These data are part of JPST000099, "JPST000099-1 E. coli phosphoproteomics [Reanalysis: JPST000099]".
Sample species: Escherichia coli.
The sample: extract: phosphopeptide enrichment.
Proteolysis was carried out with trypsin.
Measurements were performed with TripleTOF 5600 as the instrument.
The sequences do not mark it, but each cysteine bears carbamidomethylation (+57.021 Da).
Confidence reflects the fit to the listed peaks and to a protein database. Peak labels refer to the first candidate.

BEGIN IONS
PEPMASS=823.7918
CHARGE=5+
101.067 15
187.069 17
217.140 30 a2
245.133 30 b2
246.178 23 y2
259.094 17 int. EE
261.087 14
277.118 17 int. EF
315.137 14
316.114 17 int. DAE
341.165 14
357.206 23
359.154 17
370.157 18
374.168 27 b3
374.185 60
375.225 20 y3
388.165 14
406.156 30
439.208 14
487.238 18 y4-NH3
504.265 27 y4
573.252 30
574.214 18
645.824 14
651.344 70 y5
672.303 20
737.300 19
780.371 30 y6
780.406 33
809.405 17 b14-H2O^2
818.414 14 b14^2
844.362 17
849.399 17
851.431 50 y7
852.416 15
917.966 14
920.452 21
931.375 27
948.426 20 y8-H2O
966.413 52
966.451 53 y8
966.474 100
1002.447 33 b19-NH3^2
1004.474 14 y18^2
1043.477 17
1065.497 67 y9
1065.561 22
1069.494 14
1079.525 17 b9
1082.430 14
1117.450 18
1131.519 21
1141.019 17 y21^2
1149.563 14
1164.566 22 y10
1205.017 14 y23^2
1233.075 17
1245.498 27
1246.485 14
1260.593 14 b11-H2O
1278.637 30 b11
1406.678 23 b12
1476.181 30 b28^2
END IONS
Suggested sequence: LMEIAQQQHAQQQTAGADASANNAKDDDVVDAEFEEVK
Confidence in the match: 90%
Not ruled out: none
Molecular formula: C170H268N50O67S
Calculated mass: 4113.8822 Da
Explained intensity: 48%
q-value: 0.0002
Protein's organism: Escherichia coli